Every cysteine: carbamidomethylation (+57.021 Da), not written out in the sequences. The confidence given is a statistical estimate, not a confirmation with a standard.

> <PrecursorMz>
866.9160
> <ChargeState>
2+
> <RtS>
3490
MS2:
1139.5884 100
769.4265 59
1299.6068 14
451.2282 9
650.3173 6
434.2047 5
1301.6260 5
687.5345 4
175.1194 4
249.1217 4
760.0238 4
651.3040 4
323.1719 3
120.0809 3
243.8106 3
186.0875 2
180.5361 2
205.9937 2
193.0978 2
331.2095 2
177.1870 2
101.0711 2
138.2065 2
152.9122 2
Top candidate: FTGQCPCLPNVQGVR 0.90
PTMs: only the fixed ones
Molecular formula: C73H117N23O22S2
Calculated monoisotopic mass: 1731.8185 Da
Explained intensity: 82%
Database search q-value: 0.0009
Protein: Laminin subunit beta-1 (LanB1, P11046)
Taxon: Drosophila melanogaster
Measured neutral mass: 1731.817 Da
Matched peaks: 101.0711 -> imm. Q, 120.0809 -> imm. F, 175.1194 -> y1, 186.0875 -> int. GQ, 249.1217 -> b2, 331.2095 -> y3, 434.2047 -> b4, 650.3173 -> y11^2, 769.4265 -> y7, 1139.5884 -> y10, 1299.6068 -> y11

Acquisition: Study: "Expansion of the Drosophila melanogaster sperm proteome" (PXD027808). The sample derives from Drosophila melanogaster. Proteomic analysis of sperm isolated from seminal vesicles of Drosophila melanogaster males to expand the sperm proteome. Sperm came from 7-day-old virgin and mated males, about 300 males pooled per replicate, with two biological replicates per condition planned. Cleaved with trypsin. The instrument used was Q Exactive.